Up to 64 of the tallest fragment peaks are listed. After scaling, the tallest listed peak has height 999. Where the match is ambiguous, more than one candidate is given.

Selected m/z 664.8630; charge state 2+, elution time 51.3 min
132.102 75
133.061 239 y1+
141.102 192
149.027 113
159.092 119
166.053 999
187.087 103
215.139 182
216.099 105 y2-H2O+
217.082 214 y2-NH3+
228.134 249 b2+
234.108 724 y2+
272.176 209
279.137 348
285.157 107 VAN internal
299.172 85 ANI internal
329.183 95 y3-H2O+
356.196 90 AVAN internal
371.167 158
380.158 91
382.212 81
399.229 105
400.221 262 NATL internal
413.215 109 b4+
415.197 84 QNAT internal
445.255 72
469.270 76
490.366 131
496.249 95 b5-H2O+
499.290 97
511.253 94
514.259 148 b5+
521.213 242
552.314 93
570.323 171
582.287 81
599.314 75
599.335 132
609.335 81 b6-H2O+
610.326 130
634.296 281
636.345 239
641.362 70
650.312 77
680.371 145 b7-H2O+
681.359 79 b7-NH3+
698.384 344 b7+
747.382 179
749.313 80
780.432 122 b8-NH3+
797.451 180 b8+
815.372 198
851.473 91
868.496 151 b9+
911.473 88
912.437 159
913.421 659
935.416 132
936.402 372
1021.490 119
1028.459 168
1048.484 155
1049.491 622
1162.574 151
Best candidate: VQNATLAVANITN 99%
Modified residues: none
Backbone bonds with an ion: 8 of 12
Protein: Stomatin (STOM, P27105)
Residues: 126-138
Taxon: Homo sapiens

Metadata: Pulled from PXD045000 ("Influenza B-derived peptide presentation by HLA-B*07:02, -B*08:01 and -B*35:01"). organism=Homo sapiens. Conditions of this sample: strain: C1R.B*07:02; material: B-lymphoblastoid cells; genotype: transfected with HLA-B*07:02; treatment: uninfected; extract: HLA class I peptides immunopurified with W6/32 antibody; fraction: pool 4. No protease digestion was performed before the peptides were measured. Data acquired on Q Exactive.